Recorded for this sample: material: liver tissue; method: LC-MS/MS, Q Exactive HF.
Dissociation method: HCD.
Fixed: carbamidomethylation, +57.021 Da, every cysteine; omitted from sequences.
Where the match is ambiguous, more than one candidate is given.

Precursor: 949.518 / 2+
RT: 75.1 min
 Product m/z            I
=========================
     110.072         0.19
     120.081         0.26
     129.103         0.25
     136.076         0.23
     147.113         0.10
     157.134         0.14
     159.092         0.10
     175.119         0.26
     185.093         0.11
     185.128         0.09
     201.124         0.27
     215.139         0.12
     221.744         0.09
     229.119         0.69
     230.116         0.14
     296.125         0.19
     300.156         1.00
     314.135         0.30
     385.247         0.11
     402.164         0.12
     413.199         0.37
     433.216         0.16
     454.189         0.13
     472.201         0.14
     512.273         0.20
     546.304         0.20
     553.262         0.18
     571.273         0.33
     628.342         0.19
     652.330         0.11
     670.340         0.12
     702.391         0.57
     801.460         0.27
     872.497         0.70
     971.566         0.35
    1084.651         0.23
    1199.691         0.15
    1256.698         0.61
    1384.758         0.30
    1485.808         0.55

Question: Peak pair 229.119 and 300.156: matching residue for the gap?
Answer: Gap: 71.037 | Match: alanine (A) | Residue mass: 71.037

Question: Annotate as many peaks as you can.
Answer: b(3)+ at 300.156, y(9)+ at 872.497, b(2)+ at 229.119, y(13)+ at 1256.698, y(7)+ at 702.391, y(15)+ at 1485.808, y(10)+ at 971.566, y(14)+ at 1384.758, y(8)+ at 801.460, a(2)+ at 201.124, y(1)+ at 175.119, y(11)+ at 1084.651, y(5)+ at 546.304, y(6)-NH3+ at 628.342, y(4)+ at 433.216, internal-TQ at 230.116, internal-AI-CO at 157.134, internal-IT at 215.139, internal-TQGD at 402.164, internal-AI at 185.128

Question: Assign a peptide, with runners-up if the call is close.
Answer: VEAITQGDLVAVGVLSGNR - confident

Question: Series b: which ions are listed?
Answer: b2 and b3.

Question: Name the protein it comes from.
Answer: Cytoplasmic aconitate hydratase (ACO1, P21399), residues 518 to 536.